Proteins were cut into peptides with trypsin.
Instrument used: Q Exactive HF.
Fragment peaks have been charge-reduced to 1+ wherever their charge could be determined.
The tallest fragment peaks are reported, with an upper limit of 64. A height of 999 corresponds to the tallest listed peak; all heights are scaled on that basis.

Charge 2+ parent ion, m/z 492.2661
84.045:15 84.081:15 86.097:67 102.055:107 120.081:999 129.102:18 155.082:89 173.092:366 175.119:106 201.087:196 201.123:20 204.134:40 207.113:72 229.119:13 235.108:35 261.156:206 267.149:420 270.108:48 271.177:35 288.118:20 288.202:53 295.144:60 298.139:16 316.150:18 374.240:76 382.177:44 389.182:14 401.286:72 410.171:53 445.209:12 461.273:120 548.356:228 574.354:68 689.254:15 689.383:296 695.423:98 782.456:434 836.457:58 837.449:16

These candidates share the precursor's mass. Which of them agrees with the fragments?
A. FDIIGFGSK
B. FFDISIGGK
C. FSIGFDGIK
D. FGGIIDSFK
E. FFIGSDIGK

Answer: B
Count the b and y ions that match: 1 for A, 9 for B, 2 for C, 1 for D and 4 for E.

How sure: 90%
Matched peaks:
| m/z | ion |
|---|---|
| 204.134 | y2 +GK |
| 261.156 | y3 +G |
| 374.240 | y4 +I |
| 461.273 | y5 +S |
| 574.354 | y6 +I |
| 689.383 | y7 +D |
| 836.457 | y8 +F |
| 295.144 | b2 +FF |
| 410.171 | b3 +D |
| 129.102 | y1-18 |
| 267.149 | a2 |
| 382.177 | a3 |
| 201.123 | int IS |
| 229.119 | int DI |
| 298.139 | int DIS-18 |
| 316.150 | int DIS |
| 84.081 | Imm-K-17 |
| 86.097 | Imm-L/I |
| 120.081 | Imm-F |